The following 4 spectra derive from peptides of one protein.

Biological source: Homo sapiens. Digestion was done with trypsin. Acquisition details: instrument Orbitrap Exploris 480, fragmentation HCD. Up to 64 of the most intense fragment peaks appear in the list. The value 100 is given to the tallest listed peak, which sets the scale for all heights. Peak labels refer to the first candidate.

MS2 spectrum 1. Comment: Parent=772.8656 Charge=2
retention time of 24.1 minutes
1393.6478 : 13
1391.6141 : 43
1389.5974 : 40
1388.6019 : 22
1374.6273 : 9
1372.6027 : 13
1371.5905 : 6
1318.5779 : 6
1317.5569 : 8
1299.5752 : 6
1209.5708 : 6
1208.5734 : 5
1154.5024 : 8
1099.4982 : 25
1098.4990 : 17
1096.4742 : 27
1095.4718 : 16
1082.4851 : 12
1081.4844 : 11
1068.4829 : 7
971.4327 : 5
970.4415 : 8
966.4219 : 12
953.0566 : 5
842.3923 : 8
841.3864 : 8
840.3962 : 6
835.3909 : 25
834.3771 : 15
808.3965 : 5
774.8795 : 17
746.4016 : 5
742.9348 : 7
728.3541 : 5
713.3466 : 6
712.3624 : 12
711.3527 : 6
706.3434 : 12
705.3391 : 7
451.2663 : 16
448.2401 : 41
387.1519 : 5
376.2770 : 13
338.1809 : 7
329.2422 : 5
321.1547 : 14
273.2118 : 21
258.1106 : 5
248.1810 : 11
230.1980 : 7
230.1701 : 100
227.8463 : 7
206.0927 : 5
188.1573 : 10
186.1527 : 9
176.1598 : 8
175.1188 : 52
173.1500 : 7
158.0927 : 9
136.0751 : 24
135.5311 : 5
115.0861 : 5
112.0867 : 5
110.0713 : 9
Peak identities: 112.0867 is imm. R-NH3; 136.0751 is imm. Y; 158.0927 is y1-NH3; 175.1188 is y1; 230.1701 is whole tag; 321.1547 is y2-NH3; 338.1809 is y2; 387.1519 is int(QEE); 448.2401 is b1; 451.2663 is y3; 705.3391 is b3; 711.3527 is y5; 834.3771 is b4; 840.3962 is y6
Proposed peptides:
1. [+229.1629]-W[+31.9898]QEEMELYR 90%

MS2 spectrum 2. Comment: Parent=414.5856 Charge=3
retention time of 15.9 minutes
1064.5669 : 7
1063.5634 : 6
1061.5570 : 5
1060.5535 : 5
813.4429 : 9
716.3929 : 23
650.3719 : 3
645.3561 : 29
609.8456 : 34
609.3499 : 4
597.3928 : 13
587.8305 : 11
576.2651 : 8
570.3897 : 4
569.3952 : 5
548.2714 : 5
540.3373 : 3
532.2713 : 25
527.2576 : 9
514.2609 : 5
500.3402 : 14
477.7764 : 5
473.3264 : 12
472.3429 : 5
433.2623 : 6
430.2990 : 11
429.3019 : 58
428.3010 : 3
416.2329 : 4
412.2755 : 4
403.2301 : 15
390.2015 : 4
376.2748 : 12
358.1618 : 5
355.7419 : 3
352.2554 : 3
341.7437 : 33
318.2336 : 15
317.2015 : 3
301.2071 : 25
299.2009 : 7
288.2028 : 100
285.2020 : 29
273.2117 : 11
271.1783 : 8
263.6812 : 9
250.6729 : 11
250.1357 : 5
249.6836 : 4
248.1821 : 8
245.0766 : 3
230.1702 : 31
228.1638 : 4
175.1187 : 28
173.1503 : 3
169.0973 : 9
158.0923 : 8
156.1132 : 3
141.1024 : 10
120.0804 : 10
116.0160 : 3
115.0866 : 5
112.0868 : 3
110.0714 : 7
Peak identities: 112.0868 is imm. R-NH3; 141.1024 is int(PA-CO); 158.0923 is y1-NH3; 169.0973 is int(PA); 175.1187 is y1; 230.1702 is whole tag; 245.0766 is int(ED); 263.6812 is b3^2; 271.1783 is y2-NH3; 288.2028 is y2; 299.2009 is b4^2; 355.7419 is b5^2; 358.1618 is int(LED); 403.2301 is y3; 412.2755 is b2-NH3; 429.3019 is b2; 477.7764 is b7^2; 514.2609 is y4-H2O; 532.2713 is y4; 569.3952 is a4; 597.3928 is b4; 645.3561 is y5; 716.3929 is y6; 813.4429 is y7
Proposed peptides:
1. AK[+229.1629]PALEDLR 99%

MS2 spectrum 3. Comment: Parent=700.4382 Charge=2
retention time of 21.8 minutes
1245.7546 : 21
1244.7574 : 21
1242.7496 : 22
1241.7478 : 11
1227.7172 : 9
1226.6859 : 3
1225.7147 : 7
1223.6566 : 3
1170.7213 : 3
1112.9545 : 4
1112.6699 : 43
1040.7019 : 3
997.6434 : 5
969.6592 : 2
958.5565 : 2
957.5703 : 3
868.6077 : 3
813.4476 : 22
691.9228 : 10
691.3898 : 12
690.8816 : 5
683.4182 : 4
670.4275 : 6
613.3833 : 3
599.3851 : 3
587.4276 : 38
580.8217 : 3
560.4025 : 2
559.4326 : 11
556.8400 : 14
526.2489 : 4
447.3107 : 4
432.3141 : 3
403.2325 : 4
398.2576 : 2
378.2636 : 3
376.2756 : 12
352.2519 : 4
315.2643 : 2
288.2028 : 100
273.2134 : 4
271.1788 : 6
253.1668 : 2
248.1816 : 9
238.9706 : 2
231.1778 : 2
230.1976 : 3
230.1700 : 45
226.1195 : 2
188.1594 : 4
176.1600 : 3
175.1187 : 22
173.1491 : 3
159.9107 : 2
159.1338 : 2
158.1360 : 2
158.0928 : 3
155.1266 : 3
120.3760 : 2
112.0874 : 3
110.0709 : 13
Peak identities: 112.0874 is imm. R-NH3; 158.0928 is y1-NH3; 175.1187 is y1; 230.1700 is whole tag; 271.1788 is y2-NH3; 288.2028 is y2; 403.2325 is y3; 526.2489 is int(PALED); 556.8400 is b6^2; 559.4326 is a1; 587.4276 is b1; 613.3833 is b7^2; 691.9228 is prec-NH3^2; 813.4476 is y7; 868.6077 is b4; 997.6434 is b5; 1112.6699 is b6
Proposed peptides:
1. [+229.1629]-K[+229.1629]PALEDLR 95%

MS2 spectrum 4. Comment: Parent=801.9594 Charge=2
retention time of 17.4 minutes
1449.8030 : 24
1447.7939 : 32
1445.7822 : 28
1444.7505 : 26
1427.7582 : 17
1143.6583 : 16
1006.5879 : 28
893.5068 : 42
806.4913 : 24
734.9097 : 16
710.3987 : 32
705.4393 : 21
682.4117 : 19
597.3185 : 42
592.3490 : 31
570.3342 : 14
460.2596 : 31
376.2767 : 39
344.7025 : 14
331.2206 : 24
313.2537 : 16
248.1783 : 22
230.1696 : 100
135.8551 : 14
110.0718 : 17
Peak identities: 110.0718 is imm. H; 230.1696 is whole tag; 331.2206 is b1; 376.2767 is y1; 460.2596 is b2; 592.3490 is y3; 597.3185 is b3; 682.4117 is a4; 705.4393 is y4; 710.3987 is b4; 806.4913 is y5; 893.5068 is y6; 1006.5879 is y7; 1143.6583 is y8
Proposed peptides:
1. [+229.1629]-TEHLSTLSEK[+229.1629] 99%

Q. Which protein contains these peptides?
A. Apolipoprotein A-I (APOA1, P02647).

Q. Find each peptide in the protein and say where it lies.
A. WQEEMELYR (132-140), TEHLSTLSEK (221-230), AKPALEDLR (231-239), KPALEDLR (232-239).

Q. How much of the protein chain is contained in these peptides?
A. Coverage by residue: 28 of 267 (10%).